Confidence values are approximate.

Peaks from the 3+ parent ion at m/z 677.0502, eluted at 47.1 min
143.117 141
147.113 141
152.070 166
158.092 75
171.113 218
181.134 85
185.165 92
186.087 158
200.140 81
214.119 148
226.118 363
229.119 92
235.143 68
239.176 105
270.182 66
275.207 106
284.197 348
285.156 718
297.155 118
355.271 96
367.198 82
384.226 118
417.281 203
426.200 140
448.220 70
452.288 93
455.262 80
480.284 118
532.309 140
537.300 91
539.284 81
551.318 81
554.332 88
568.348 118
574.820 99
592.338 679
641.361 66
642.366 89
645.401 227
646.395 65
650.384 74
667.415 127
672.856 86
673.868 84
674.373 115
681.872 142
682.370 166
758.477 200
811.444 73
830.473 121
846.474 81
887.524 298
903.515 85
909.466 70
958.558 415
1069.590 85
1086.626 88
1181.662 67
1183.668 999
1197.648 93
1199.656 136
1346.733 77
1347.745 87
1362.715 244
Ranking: not identified

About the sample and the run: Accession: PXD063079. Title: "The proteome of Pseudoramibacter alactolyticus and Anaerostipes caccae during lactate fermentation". Organisms in this study: Anaerostipes caccae and Pseudoramibacter alactolyticus. Recorded for this sample: material: cells; time: mid-exponential phase. The enzyme used for digestion was trypsin. Setup: Q Exactive, HCD.